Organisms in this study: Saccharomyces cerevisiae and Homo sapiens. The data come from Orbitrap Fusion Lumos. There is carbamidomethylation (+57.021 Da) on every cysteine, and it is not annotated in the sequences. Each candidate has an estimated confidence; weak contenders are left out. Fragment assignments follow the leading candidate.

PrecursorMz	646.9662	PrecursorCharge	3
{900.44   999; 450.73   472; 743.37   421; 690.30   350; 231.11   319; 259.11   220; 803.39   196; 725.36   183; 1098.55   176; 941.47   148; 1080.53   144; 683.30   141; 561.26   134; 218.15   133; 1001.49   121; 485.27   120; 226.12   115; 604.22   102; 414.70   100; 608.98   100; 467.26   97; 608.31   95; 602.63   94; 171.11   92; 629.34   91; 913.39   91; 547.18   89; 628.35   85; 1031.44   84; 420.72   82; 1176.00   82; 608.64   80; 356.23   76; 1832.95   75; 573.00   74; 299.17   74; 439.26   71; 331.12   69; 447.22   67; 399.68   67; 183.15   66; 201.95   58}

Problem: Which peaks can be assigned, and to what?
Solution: y2 (218.15) | b2-H3PO4 (259.11) | NKL internal (356.23) | b7-H3PO4++ (420.72) | y4 (447.22) | y8++ (450.73) | ENKL internal (485.27) | y5 (561.26) | PLENND internal (683.30) | y6 (690.30) | b6-H3PO4 (743.37) | y7 (803.39) | y8 (900.44) | b8-H3PO4 (941.47) | y9 (1001.49) | y10-H2O (1080.53) | y10 (1098.55)

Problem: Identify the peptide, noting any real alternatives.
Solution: (ac)-S(ph)FENKLPTPLENNDAK, probability 99%

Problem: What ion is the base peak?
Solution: Peak m/z 900.44 -> y8: the last 8 residues (PLENNDAK), charge 1+.